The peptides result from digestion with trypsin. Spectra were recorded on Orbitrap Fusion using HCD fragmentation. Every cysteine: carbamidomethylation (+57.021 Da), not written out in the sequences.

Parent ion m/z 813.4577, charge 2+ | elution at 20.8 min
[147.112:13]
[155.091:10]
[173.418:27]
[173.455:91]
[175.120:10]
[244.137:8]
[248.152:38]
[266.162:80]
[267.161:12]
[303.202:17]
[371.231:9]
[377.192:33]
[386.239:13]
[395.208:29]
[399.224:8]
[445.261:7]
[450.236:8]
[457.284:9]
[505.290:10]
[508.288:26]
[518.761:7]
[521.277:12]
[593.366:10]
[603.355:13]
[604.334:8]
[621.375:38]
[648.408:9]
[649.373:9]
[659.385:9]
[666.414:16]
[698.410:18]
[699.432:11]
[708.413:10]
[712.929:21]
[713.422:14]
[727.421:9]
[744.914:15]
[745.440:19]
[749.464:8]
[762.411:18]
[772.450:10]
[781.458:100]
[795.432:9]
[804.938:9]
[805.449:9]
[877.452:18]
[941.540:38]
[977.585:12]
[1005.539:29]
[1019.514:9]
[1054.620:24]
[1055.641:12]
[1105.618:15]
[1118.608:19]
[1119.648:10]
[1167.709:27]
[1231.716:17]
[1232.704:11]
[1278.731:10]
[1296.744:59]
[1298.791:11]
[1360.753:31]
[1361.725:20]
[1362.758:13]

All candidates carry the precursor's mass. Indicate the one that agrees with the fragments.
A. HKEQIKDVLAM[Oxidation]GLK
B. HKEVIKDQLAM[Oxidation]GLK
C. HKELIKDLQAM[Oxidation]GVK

Choice C (HKELIKDLQAM[Oxidation]GVK). Matched b and y ions stand at 6 for A, 6 for B and 18 for C.

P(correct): 0.99
Interpreted peaks: {"y1": 147.11, "b2-H2O": 248.15, "b2": 266.16, "y3": 303.20, "KEL internal": 371.23, "b3-H2O": 377.19, "y4-CH4SO": 386.24, "b3": 395.21, "y4": 450.24, "b4": 508.29, "y5": 521.28, "b5-H2O": 603.36, "b5-NH3": 604.33, "b5": 621.38, "y13-CH4SO++": 712.93, "y13++": 744.91, "b6": 749.46, "y7": 762.41, "precursor-CH4SO++": 781.46, "precursor-NH3++": 804.94, "y8": 877.45, "y9-CH4SO": 941.54, "b8": 977.59, "y9": 1005.54, "y10-CH4SO": 1054.62, "b9": 1105.62, "y10": 1118.61, "y11-CH4SO": 1167.71, "y11": 1231.72, "y12-CH4SO": 1296.74, "y12": 1360.75}